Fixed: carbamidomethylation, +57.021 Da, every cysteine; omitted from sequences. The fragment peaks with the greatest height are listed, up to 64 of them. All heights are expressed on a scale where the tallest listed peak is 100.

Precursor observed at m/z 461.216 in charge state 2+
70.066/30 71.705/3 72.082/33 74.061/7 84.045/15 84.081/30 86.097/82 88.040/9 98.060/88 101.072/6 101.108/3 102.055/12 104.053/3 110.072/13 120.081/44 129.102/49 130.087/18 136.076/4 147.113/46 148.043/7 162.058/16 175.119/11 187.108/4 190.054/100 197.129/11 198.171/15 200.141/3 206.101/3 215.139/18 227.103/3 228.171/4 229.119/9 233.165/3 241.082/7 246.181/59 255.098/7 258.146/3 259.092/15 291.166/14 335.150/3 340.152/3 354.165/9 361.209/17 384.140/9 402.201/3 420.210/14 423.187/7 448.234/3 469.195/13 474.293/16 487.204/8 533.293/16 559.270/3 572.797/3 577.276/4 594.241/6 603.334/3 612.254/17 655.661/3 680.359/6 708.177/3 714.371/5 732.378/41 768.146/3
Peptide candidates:
1) [Acetyl]-M[Oxidation]EELDVK (almost certain)
Formula: C38H64N8O16S; Monoisotopic mass: 920.4161 Da; Share of listed intensity explained: 62%; Backbone bonds with an ion: 6 of 6; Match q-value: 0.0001; From protein: Putative calmodulin-3 (CaM-3) (G4VR86); Order not shown by the fragments: none
Assigned peaks: y1 = 147.113; y2 = 246.181; y3 = 361.209; y4 = 474.293; y5 = 603.334; y6 = 732.378; b1 = 190.054; y1-H2O = 129.102; y1-NH3 = 130.087; y2-H2O = 228.171; y6-H2O = 714.371; b2-CH4SO = 255.098; b3-CH4SO = 384.140; b5-CH4SO = 612.254; a1 = 162.058; int(LD) = 229.119; int(EE-H2O) = 241.082; int(EE) = 259.092; int(EELD) = 487.204; immonium V = 72.082; immonium E-H2O = 84.045; immonium K-NH3 = 84.081; immonium L/I = 86.097; immonium D = 88.040; immonium K = 101.108; immonium E = 102.055; immonium M = 104.053
Likely also present: EIFLESGK, 2+, precursor 461.75. Ions: y3 = 291.166; y4 = 420.210; y5 = 533.293; y6 = 680.359

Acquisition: Organism of origin: Schistosoma mansoni. The sample: material: esophageal fragment; time: adult, 45 days after mouse infection. enzyme=trypsin.